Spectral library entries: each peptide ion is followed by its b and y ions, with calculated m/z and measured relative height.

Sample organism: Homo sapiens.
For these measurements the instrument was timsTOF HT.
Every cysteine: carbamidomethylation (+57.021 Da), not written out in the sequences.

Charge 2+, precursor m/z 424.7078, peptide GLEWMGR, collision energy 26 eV
232.140 17 y2
300.155 15 b3
363.181 33 y3
549.260 71 y4
617.275 7 b5
678.303 100 y5

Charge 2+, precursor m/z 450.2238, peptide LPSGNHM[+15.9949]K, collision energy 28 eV
431.207 70 y3
545.250 47 y4
602.271 51 y5
606.299 70 b6
689.304 63 y6
786.356 100 y7

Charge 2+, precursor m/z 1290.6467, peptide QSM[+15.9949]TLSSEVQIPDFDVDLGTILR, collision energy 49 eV
401.287 100 y3
464.181 63 b4
672.440 50 y6
787.467 54 y7
880.372 51 b8
886.536 44 y8
979.440 74 b9
1107.499 29 b10
1220.583 35 b11
1360.711 26 y12
1694.758 46 b15

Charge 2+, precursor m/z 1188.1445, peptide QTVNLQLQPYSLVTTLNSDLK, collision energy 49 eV
230.114 13 b2
260.197 13 y2
329.182 24 b3
375.224 18 y3
443.225 39 b4
462.256 39 y4
556.309 43 b5
576.299 40 y5
684.367 22 b6
689.383 53 y6
790.430 66 y7
797.452 79 b7
891.478 58 y8
925.510 100 b8
990.547 42 y9
1022.563 10 b9
1103.631 17 y10
1185.626 4 b10
1190.663 26 y11
1272.658 7 b11
1353.726 6 y12
1385.742 11 b12
1450.779 36 y13
1484.811 6 b13
1578.837 20 y14
1585.858 9 b14
1686.906 8 b15
1691.921 6 y15

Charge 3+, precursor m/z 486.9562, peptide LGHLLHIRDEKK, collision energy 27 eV
519.277 43 y4
519.806 100 y8^2+
528.309 33 b9^2+
534.340 34 b5
576.348 39 y9^2+
656.878 31 b11^2+
1038.605 18 y8

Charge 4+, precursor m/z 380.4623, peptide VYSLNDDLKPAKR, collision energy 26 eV
303.214 39 y2
374.251 55 y3
471.304 55 y4
471.772 100 y8^2+
528.793 45 y9^2+
585.336 66 y10^2+
599.399 88 y5
628.852 68 y11^2+
712.483 66 y6
827.510 79 y7
942.537 64 y8

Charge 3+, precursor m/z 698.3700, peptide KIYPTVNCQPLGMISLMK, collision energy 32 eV
278.153 37 y2
405.250 38 b3
478.269 41 y4
488.750 77 b8^2+
495.280 60 y9^2+
502.302 39 b4
591.353 38 y5
601.305 100 b10^2+
686.358 51 b12^2+
702.419 32 b6
722.394 26 y6
779.415 57 y7
816.461 31 b7
844.930 78 y15^2+
892.499 31 y8
976.492 33 b8
989.552 57 y9
1104.551 53 b9

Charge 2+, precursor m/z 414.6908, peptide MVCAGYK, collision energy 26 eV
310.176 26 y2
367.198 45 y3
438.235 41 y4
598.265 100 y5
697.334 23 y6

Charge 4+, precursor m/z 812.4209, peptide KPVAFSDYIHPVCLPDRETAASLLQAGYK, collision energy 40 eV
226.155 31 b2
325.223 64 b3
367.198 66 y3
396.261 79 b4
438.235 71 y4
454.729 38 b8^2+
543.329 66 b5
566.293 40 y5
579.801 62 b10^2+
679.377 34 y6
704.383 100 y13^2+
745.388 34 b7
757.877 64 b13^2+
792.461 25 y7
810.423 79 y15^2+
866.965 28 y16^2+
908.451 31 b8
946.980 52 y17^2+
950.531 19 y9
996.515 64 y18^2+
1021.535 46 b9
1021.568 27 y10
1045.041 55 y19^2+
1113.554 23 b19^2+
1113.570 30 y20^2+
1158.594 38 b10
1170.112 27 y21^2+
1228.107 35 b22^2+
1251.658 39 y12
1284.649 48 b23^2+
1341.191 36 b24^2+
1352.674 42 y24^2+
1426.208 30 y25^2+
1461.726 22 y26^2+